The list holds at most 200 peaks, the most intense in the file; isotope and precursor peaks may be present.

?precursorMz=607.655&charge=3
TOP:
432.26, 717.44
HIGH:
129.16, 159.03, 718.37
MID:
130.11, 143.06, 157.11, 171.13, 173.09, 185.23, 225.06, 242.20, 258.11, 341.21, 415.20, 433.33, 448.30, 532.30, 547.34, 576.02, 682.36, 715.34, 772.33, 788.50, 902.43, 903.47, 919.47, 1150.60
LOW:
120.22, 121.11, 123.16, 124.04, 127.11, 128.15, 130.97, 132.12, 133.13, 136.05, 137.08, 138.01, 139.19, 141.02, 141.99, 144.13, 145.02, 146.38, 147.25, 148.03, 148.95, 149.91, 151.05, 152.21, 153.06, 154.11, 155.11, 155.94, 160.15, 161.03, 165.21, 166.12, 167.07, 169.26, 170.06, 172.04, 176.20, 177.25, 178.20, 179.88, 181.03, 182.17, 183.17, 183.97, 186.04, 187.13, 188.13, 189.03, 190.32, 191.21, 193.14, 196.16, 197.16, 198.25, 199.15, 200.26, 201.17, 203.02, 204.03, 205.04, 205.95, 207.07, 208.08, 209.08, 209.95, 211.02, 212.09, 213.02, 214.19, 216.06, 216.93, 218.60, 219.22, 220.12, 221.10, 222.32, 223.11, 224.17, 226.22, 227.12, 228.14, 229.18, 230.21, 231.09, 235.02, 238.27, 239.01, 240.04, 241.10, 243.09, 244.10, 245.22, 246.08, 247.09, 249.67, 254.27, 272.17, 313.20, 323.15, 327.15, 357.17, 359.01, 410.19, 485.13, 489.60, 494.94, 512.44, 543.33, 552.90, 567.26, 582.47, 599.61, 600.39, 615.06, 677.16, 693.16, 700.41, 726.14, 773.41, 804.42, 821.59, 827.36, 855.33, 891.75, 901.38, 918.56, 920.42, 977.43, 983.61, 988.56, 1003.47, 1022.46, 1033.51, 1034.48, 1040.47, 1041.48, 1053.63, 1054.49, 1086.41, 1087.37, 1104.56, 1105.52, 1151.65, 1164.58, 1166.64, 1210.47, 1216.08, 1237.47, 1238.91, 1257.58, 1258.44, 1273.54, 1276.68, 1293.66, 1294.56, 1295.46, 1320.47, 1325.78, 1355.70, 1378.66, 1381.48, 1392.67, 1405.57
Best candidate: GITVGVGSPEELDAALHR
Confidence in the match: 0.90
Theoretical neutral mass: 1819.9428 Da; Explained intensity: 16%; Bond coverage: 7 of 17
Ions assigned: 567.26 -> y5, 682.36 -> y6, 1053.63 -> y9, 1150.60 -> y10, 576.02 -> y10^2+, 1294.56 -> y12, 432.26 -> y12^3+, 171.13 -> b2, 272.17 -> b3, 143.06 -> a2, 1054.49 -> y9 M+1, 1151.65 -> y10 M+1

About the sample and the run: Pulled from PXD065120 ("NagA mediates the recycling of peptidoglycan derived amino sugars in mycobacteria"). Sample: Mycolicibacterium smegmatis. Experimental condition: material: whole cells; medium: Middlebrook 7H9; time: mid-exponential phase (OD600 0.8); genotype: nagA deletion mutant. Enzyme used for proteolysis: trypsin. Mass spectrometer used: Orbitrap Fusion. Fragment m/z values are accurate only to about 0.5.